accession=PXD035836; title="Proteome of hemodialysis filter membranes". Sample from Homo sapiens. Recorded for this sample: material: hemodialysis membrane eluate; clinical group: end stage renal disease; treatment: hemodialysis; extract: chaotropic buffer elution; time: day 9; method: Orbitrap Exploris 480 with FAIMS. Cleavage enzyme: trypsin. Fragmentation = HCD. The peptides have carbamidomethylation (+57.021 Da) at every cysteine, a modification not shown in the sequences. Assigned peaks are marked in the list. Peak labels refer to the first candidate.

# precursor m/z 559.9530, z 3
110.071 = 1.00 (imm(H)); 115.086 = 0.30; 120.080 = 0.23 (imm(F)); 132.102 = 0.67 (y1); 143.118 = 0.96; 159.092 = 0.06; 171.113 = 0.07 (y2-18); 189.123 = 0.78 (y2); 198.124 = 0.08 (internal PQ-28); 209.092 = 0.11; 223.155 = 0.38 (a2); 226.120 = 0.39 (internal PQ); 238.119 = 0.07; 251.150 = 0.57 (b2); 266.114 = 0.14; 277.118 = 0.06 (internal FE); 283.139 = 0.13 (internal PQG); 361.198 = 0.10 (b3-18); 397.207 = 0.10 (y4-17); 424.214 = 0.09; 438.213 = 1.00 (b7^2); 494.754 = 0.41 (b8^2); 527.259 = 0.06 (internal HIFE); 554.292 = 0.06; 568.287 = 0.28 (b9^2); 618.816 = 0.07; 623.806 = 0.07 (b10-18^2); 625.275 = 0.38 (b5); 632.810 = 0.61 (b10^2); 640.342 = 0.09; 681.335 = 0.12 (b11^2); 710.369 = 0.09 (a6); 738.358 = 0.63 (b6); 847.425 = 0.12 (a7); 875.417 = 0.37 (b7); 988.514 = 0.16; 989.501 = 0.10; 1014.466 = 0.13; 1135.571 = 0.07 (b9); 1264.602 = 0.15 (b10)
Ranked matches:
1) HLQMDIHIFEPQGI 99%
Molecular formula: C76H116N20O21S | Monoisotopic mass: 1676.8345 Da | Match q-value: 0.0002 | Residues the ladder does not order: H1-L2, Q3-D5